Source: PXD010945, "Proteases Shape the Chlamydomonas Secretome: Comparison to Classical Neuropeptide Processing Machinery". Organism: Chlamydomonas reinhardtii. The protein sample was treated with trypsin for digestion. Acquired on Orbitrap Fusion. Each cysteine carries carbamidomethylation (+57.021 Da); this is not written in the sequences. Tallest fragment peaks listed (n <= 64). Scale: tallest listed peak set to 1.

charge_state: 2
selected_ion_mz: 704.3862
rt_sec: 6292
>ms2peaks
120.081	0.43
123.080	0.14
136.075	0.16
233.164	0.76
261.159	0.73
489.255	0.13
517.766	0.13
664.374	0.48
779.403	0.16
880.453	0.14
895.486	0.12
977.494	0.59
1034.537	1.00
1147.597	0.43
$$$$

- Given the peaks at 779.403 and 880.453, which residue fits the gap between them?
  The residue matching the gap of 101.050 is threonine (T), residue mass 101.048.

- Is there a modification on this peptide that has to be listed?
  None.

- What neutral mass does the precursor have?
  Subtract 1.00728 from the m/z and multiply the result by 2: 1406.758 Da.

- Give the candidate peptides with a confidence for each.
  IFIGPTDGSVFVR, very strong

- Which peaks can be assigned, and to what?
  m/z 664.374: y6
m/z 779.403: y7
m/z 880.453: y8
m/z 977.494: y9
m/z 489.255: y9^2+
m/z 1034.537: y10
m/z 517.766: y10^2+
m/z 1147.597: y11
m/z 261.159: b2
m/z 233.164: a2
m/z 120.081: immonium F

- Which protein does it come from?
  C-CAP/cofactor C-like domain-containing protein (CHLRE_06g293250v5, A0A2K3DQJ6), residues 58 to 70.

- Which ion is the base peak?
  For m/z 1034.537, the assignment is y10: the last 10 residues (GPTDGSVFVR), charge 1+.

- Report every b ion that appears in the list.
  b2.